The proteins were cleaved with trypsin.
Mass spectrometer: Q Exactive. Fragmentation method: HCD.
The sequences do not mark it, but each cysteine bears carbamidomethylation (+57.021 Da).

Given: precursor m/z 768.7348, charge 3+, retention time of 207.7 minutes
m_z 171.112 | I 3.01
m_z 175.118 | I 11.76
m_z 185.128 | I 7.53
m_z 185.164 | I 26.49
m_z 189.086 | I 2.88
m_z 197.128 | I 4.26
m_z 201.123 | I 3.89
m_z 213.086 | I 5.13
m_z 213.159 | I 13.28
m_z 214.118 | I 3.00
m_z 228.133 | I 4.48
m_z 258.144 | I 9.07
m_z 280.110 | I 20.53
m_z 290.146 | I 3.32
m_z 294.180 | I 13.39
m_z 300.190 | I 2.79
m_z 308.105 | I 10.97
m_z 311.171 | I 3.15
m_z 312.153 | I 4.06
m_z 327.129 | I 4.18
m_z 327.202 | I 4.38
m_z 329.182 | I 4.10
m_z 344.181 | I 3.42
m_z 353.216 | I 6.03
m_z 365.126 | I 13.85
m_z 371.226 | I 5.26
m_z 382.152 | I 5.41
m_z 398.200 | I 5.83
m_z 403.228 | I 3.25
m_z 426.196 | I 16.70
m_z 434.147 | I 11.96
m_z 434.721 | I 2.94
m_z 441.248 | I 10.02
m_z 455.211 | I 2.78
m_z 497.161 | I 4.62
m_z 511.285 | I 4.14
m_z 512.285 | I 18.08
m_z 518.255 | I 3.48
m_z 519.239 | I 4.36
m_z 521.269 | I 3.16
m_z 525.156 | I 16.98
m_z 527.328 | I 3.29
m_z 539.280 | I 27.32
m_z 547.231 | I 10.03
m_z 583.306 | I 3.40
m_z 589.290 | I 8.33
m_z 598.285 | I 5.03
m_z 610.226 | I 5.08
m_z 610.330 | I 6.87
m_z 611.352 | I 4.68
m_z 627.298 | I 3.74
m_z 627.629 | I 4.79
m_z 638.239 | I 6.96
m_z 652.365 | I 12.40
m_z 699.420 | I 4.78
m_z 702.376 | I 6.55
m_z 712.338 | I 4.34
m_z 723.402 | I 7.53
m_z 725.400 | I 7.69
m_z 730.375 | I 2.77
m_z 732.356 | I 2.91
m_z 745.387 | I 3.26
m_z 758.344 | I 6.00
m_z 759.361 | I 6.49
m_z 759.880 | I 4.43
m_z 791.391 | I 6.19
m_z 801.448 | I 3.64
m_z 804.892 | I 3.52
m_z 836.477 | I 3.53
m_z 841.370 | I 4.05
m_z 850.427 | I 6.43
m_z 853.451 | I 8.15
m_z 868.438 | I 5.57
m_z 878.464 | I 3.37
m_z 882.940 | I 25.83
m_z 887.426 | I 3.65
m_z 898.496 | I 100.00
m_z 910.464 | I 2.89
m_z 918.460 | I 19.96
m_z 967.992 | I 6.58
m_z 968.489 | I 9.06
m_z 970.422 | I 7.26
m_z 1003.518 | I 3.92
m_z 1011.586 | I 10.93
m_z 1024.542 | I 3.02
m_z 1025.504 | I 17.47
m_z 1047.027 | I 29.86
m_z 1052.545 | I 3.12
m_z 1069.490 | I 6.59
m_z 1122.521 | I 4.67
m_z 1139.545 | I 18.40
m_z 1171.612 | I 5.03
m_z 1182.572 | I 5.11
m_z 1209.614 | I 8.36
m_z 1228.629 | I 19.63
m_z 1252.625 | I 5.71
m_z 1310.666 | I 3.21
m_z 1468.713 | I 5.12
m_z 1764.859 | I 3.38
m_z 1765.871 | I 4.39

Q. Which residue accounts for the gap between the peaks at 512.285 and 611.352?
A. The residue matching the gap of 99.067 is valine (V), residue mass 99.068.

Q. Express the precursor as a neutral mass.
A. From (m/z − 1.00728) × 3 we get 2303.183 Da.

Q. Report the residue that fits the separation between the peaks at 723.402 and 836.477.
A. The residue mass of leucine or isoleucine (L/I) is 113.084, which matches the gap of 113.075.

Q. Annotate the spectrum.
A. 185.128 b2; 294.180 y2; 441.248 y3; 512.285 y4; 611.352 y5; 723.402 b8; 725.400 y6; 791.391 y14 2+; 836.477 b9; 853.451 y7; 968.489 y8; 1025.504 y9; 1052.545 b11; 1122.521 y10-NH3; 1139.545 y10; 1252.625 y11; 1468.713 y13

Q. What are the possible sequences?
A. ALPDGGVIIN[Deamidated]TLNGDQNVAFFK
Posterior probability: 95%